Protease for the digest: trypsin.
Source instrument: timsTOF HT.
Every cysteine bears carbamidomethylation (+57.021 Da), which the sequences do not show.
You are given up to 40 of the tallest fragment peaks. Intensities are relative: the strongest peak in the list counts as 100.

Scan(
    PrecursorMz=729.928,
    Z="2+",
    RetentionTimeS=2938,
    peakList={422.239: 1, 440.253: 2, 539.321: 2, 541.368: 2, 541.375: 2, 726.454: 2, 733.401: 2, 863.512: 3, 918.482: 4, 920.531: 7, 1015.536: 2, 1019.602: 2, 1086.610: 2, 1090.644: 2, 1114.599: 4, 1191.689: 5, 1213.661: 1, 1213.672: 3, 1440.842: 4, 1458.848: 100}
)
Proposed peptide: GPLTAVGHGQPVVVK
Estimated probability: 99%
Modified residues: none; Calculated monoisotopic mass: 1457.8354 Da; Share of listed intensity explained: 95%; Bonds covered: 10 of 14; Measured neutral mass: 1457.841 Da
Explained peaks:
422.24,b5-H2O
440.25,b5
539.32,b6
541.37,y5
726.45,y7
733.40,b8
863.51,y8
918.48,b10
920.53,y9
1015.54,b11
1019.60,y10
1086.61,a12
1090.64,y11
1114.60,b12
1191.69,y12
1213.67,b13
1458.85,p